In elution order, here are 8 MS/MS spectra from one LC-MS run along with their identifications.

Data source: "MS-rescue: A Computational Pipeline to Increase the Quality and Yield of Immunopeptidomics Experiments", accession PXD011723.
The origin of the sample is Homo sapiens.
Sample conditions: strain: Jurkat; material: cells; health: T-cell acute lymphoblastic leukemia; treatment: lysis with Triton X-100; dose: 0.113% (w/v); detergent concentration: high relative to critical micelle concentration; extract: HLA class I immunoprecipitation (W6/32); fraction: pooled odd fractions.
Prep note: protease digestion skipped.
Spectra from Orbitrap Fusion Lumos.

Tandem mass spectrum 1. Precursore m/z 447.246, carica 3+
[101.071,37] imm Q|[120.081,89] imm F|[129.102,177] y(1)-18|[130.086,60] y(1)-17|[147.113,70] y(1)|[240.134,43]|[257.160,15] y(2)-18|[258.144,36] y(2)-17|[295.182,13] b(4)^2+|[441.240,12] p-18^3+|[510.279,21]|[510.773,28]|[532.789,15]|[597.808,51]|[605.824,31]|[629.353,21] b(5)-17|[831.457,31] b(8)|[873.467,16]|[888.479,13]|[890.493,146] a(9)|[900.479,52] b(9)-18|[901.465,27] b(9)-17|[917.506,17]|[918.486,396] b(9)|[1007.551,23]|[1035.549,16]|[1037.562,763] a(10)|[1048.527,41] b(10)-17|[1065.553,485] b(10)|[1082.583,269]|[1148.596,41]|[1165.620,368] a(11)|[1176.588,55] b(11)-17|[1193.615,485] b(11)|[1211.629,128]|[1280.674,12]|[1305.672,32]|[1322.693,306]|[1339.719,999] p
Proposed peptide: RIYRGAGGSFQK
Confidence in the match: 90%
Monoisotopic mass: 1338.7157 Da

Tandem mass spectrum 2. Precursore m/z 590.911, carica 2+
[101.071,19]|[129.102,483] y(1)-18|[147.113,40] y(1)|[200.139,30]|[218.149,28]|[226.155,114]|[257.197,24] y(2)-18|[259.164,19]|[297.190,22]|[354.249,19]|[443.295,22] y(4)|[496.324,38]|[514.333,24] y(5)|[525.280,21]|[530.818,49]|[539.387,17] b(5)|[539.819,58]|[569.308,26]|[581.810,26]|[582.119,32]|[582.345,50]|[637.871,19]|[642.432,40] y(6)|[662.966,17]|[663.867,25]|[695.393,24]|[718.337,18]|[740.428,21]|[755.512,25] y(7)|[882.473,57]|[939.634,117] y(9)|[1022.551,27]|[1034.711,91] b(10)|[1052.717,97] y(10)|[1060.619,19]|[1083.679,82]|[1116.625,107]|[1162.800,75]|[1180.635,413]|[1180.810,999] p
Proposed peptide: KLALLKAPAKK
Confidence in the match: 90%
Monoisotopic mass: 1179.8067 Da

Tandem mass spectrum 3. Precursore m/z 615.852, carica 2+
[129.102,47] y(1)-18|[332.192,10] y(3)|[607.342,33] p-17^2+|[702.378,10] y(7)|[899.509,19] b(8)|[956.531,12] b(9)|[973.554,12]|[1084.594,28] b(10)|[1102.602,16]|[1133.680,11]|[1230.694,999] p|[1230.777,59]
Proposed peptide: RMKLPSSVGQK
Confidence in the match: 90%
Monoisotopic mass: 1229.6914 Da

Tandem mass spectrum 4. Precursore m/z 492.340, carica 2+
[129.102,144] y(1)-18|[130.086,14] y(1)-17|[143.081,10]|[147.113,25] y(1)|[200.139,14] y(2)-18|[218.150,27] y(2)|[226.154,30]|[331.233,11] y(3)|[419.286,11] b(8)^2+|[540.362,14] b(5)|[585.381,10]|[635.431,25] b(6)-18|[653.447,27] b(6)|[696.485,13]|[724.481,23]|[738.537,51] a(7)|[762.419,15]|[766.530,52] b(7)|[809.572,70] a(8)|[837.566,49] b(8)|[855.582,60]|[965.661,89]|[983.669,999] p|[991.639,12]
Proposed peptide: RLAAKLLAK
Confidence in the match: 90%
Monoisotopic mass: 982.6651 Da

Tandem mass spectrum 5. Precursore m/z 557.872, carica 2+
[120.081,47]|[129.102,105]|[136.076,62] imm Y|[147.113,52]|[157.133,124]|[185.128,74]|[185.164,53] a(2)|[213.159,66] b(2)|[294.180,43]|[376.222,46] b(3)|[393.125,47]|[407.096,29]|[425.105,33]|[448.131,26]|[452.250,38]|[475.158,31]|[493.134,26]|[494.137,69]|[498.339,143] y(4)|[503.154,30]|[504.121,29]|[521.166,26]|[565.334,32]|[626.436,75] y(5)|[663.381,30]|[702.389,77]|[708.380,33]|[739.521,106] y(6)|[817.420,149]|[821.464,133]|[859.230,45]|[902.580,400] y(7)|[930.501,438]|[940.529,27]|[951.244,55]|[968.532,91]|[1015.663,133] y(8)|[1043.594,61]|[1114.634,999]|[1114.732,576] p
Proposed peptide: VLYLKPLRI
Confidence in the match: 99%
Monoisotopic mass: 1113.7274 Da
Likely interfering peptide: AIIDHIFASK (2+), giving y(1) 147.113, b(2) 185.128, y(4) 452.250, y(5) 565.334, b(6) 663.381, y(6) 702.389, y(7) 817.420, y(8) 930.501, y(9) 1043.594

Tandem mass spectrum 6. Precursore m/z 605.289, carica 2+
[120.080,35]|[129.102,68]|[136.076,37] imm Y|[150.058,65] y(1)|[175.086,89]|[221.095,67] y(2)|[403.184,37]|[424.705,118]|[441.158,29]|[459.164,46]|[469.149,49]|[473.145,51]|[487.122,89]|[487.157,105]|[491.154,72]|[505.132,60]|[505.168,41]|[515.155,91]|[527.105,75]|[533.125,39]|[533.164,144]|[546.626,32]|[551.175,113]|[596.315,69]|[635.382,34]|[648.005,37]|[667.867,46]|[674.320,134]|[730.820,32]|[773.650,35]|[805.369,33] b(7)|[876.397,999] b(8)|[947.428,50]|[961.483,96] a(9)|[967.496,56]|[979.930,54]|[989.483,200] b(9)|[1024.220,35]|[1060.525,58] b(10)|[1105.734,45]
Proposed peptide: AVYGWNNAIAM
Confidence in the match: 90%
Monoisotopic mass: 1208.5648 Da

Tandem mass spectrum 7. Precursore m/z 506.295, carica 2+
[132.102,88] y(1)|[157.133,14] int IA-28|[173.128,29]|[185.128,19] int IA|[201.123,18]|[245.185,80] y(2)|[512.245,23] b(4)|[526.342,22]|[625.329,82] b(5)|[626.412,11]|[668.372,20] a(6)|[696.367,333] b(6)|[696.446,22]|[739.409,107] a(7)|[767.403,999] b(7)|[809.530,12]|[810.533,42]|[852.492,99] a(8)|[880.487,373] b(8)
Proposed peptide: RPEEIAALL
Confidence in the match: 99%
Monoisotopic mass: 1010.5760 Da

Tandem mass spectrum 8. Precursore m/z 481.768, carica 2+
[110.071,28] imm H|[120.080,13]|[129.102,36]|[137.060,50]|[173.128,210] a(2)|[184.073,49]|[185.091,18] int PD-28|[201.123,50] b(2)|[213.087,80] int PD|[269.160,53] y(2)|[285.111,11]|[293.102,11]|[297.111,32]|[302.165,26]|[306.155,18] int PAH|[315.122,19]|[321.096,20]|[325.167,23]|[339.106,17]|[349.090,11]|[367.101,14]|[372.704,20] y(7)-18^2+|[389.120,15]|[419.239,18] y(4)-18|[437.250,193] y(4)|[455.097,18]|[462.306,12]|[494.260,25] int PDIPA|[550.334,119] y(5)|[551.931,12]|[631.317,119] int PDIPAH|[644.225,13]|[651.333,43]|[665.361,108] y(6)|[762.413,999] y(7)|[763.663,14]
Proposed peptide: SLPDIPAHL
Confidence in the match: 99%
Monoisotopic mass: 961.5233 Da